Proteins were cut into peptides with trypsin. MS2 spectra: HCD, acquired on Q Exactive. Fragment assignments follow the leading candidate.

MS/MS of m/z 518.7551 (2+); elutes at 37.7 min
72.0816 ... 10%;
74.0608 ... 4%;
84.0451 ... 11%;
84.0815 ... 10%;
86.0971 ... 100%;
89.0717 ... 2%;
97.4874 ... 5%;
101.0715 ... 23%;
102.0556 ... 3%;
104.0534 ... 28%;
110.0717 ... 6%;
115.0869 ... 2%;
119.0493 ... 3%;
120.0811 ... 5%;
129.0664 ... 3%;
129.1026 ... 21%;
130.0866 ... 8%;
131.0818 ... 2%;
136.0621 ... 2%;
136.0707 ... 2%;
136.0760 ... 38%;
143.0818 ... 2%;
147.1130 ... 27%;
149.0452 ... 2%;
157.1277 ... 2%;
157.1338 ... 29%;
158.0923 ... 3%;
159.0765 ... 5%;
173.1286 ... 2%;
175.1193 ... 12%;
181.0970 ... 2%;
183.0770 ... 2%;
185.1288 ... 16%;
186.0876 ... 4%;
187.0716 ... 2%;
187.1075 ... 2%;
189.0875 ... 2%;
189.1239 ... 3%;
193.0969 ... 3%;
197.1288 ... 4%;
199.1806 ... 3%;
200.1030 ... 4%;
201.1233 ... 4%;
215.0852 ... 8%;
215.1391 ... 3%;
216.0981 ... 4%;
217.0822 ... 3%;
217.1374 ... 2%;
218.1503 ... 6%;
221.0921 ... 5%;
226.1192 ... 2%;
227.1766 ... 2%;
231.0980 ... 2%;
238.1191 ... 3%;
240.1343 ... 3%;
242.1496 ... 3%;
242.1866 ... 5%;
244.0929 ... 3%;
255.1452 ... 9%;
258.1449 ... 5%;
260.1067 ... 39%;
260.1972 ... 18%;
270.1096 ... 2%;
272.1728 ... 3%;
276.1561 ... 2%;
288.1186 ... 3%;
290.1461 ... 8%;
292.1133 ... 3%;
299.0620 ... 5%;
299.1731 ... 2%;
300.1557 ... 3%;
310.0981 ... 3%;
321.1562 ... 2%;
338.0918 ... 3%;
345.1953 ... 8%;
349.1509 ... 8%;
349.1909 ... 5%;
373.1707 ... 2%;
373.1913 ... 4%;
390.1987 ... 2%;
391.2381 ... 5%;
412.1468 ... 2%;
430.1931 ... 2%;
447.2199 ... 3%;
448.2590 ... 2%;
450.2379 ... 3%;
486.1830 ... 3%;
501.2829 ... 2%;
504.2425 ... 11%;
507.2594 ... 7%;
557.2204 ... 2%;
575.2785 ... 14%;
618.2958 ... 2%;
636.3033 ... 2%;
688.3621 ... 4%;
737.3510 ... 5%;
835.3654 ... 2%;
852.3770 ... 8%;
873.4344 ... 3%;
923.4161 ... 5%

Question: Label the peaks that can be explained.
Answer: y1 +K (147.1130) | y2 +A (218.1503) | y3 +M (349.1909) | y4 +T (450.2379) | y5 +G (507.2594) | y6 +E (636.3033) | y7 +T (737.3510) | y8 +D (852.3770) | y9 +A (923.4161) | b2 +LA (185.1288) | b3 +D (300.1557) | y1-H2O (129.1026) | y1-NH3 (130.0866) | y2-NH3 (201.1233) | y6-H2O (618.2958) | a2 (157.1338) | internal ADT-H2O (270.1096) | internal ADT (288.1186) | immonium T (74.0608) | immonium E-H2O (84.0451) | immonium K-NH3 (84.0815) | immonium L/I (86.0971) | immonium E (102.0556) | immonium M (104.0534)

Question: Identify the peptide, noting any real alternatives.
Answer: {"LADTEGTMAK": "99%"}